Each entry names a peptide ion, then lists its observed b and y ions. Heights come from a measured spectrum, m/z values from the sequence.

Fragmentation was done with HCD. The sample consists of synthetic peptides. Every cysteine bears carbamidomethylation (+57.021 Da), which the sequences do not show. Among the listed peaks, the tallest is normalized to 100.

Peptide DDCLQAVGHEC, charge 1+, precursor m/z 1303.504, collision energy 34
231.061	3	b2
308.091	16	y2
391.092	56	b3
445.150	70	y3
502.171	100	y4
504.176	24	b4
601.240	39	y5
632.234	18	b5
672.277	38	y6
703.272	46	b6
800.336	6	y7
802.340	9	b7
859.361	5	b8
913.420	3	y8
996.420	16	b9
1073.450	8	y9
1125.463	12	b10
1188.477	2	y10

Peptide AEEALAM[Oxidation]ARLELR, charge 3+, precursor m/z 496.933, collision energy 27
175.119	1	y1
201.087	30	b2
288.203	6	y2
330.130	6	b3
343.719	1	y5²⁺
379.238	2	y6²⁺
401.167	3	b4
452.755	4	y7²⁺
488.274	29	y8²⁺
514.251	1	b5
530.330	1	y4
544.816	24	y9²⁺
580.334	40	y10²⁺
644.856	100	y11²⁺
709.377	6	y12²⁺

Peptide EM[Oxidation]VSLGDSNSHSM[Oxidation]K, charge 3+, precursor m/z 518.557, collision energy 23
147.113	1	y1
277.085	8	b2
294.148	1	y2
303.139	1	y5²⁺
360.161	1	y6²⁺
376.154	2	b3
381.180	2	y3
403.677	8	y7²⁺
461.190	6	y8²⁺
463.186	1	b4
489.701	94	y9²⁺
546.243	38	y10²⁺
576.270	1	b5
589.759	100	y11²⁺
605.271	1	y5
639.293	62	y12²⁺
704.279	1	b13²⁺
712.811	1	y13²⁺
719.314	1	y6
748.318	1	b7
806.346	1	y7
978.395	3	y9

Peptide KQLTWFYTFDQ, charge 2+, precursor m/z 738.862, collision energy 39
147.076	100	y1
257.161	9	b2
262.103	83	y2
370.245	14	b3
409.172	9	y3
471.293	11	b4
484.255	2	b7²⁺
510.219	3	y4
657.372	13	b5
804.440	17	b6
967.504	5	b7
1068.551	4	b8